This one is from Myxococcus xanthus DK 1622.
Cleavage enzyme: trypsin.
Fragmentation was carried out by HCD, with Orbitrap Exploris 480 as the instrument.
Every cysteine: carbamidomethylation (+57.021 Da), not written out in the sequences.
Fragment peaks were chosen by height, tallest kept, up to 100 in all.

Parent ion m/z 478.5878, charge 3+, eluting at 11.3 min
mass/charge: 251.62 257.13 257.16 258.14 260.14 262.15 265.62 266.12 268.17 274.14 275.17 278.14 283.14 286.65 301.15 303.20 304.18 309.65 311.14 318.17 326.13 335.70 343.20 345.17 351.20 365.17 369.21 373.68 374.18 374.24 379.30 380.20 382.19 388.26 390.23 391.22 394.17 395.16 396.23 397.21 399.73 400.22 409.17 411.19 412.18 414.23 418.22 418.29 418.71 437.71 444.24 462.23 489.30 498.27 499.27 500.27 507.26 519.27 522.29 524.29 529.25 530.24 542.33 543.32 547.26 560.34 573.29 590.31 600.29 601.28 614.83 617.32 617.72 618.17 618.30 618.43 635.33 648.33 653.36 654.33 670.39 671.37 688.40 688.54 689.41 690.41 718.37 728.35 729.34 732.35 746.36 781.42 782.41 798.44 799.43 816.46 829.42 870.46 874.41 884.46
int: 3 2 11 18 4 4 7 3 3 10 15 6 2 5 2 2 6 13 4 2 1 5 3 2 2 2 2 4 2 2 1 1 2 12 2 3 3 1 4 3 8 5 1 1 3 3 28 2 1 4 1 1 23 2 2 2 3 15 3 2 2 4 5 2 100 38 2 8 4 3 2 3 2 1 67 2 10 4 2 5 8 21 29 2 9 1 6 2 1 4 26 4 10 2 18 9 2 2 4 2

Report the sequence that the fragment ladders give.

Precursor record: m/z 478.5878 | charge 3+ | neutral mass 1432.742 Da.

y-ion series, C-terminus onward, starting at 19.018 (water plus a proton):
y2 275.17: +256.15 = possibly K + Q
y3 388.26: +113.09 = L/I
y4 489.30: +101.04 = T
y5 560.34: +71.04 = A
y6 688.40: +128.06 = Q
y7 816.46: +128.06 = Q
Delta mass, final y ion to intact peptide (MH+): 617.29 = a gap of unknown composition

We read the b series from the N-terminus, starting from a proton (1.007):
b2 304.18: +303.17 = possibly F + R
b3 418.22: +114.04 = N
b4 547.26: +129.04 = E
b5 618.30: +71.04 = A
b6 746.36: +128.06 = Q
b7 874.41: +128.05 = Q

Combined: [303.17]NEAQQATL[256.15]. These steps give only the mass of each gap. Read L as L or I.

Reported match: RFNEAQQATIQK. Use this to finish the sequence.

RF accounts for the 303.17 gap (calc. 303.170).
QK accounts for the 256.15 gap (calc. 256.154).
The peptide's calculated mass is 1432.742 Da.

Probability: 99%
Interpreted peaks: y2 +QK (275.17), y3 +I (388.26), y4 +T (489.30), y5 +A (560.34), y6 +Q (688.40), y7 +Q (816.46), b2 +RF (304.18), b3 +N (418.22), b4 +E (547.26), b4++ (274.14), b5 +A (618.30), b5++ (309.65), b6 +Q (746.36), b6++ (373.68), b7 +Q (874.41), b7++ (437.71), y2-H2O (257.16), y2-NH3 (258.14), y5-H2O (542.33), y6-H2O (670.39), y6-NH3 (671.37), y6-H2O++ (335.70), y7-H2O (798.44), y7-NH3 (799.43), y7-H2O++ (399.73), y7-NH3++ (400.22), y8-NH3 (870.46), b4-H2O (529.25), b4-NH3++ (265.62), b5-H2O (600.29), b6-H2O (728.35), b6-NH3 (729.34), b6-NH3++ (365.17), a3 (390.23), a4 (519.27), a5 (590.31), a6 (718.37), internal-TIQ (343.20), internal-QATI (414.23)